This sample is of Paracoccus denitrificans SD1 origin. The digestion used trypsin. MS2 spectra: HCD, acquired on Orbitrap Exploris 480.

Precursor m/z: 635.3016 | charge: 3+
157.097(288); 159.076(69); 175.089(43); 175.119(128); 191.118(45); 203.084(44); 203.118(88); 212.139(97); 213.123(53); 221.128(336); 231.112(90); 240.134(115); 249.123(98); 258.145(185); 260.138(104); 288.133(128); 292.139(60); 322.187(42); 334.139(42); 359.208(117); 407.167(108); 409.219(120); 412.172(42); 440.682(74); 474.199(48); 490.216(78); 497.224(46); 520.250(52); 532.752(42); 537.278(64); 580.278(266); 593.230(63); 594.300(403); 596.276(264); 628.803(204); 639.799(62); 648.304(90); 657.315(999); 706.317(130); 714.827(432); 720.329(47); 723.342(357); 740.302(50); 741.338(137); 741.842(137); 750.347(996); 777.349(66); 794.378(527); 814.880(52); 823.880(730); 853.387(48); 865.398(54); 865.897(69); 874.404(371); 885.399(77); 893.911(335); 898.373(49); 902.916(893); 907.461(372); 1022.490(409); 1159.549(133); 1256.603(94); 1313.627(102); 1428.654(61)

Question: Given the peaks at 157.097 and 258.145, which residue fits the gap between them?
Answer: The gap comes to 101.048. The residue that fits is threonine (T), residue mass 101.048.

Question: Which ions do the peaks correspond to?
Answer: b(2) 157.097; internal GT 159.076; y(1) 175.119; internal TF-CO 221.128; internal TF-H2O 231.112; b(3)-H2O 240.134; internal TF 249.123; b(3) 258.145; y(4)-H2O++ 260.138; internal GPH 292.139; y(2) 322.187; internal FAD 334.139; internal DGPH 407.167; y(3) 409.219; b(10)-H2O++ 490.216; y(4)-NH3 520.250; y(4) 537.278; y(10)++ 580.278; y(5) 594.300; y(11)++ 628.803; b(7) 648.304; y(12)++ 657.315; y(6)-NH3 706.317; y(13)++ 714.827; y(6) 723.342; y(14)-H2O++ 741.338; y(14)-H2O++ isotope 741.842; y(14)++ 750.347; y(7)-NH3 777.349; y(7) 794.378; y(15)-H2O++ 814.880; y(15)++ 823.880; b(17)++ 865.398; y(16)-NH3++ 865.897; y(16)++ 874.404; y(17)-H2O++ 893.911; y(17)++ 902.916; y(8) 907.461; y(9) 1022.490; y(10) 1159.549; y(11) 1256.603; y(12) 1313.627; y(13) 1428.654

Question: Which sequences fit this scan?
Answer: VGTFADGPHDLAEGQSFR (very high, 99%)

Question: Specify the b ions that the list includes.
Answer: b2, b3, b7 and b17.